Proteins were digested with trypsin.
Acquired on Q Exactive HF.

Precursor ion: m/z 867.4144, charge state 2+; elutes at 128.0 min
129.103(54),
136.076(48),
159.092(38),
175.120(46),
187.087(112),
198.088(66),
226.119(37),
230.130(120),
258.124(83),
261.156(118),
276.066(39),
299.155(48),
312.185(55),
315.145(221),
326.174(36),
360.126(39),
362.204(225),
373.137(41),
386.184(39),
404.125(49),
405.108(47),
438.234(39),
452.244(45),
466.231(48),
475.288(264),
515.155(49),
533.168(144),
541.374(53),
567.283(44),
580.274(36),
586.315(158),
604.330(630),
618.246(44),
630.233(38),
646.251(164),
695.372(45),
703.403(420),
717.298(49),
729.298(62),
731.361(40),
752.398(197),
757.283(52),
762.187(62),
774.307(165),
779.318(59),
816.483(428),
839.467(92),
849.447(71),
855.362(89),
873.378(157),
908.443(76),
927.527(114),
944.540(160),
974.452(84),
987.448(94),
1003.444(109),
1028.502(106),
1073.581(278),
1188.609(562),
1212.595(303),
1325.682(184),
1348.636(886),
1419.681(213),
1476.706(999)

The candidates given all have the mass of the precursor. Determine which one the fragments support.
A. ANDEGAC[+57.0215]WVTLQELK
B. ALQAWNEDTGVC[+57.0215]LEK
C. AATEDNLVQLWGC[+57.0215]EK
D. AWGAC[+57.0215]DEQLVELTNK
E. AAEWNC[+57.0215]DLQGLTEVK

Candidate D.

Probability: 0.99
Fragment annotation: [(129.10, "y1-H2O"), (159.09, "immonium W"), (230.13, "a2"), (258.12, "b2"), (261.16, "y2"), (276.07, "int(C[+57.0215]D)"), (315.15, "b3"), (362.20, "y3"), (373.14, "int(DEQ)"), (386.18, "b4"), (404.13, "int(GAC[+57.0215]D)"), (405.11, "int(C[+57.0215]DE)"), (475.29, "y4"), (533.17, "int(C[+57.0215]DEQ)"), (586.32, "y5-H2O"), (604.33, "y5"), (703.40, "y6"), (816.48, "y7"), (944.54, "y8"), (1073.58, "y9"), (1188.61, "y10"), (1348.64, "y11"), (1419.68, "y12"), (1476.71, "y13")]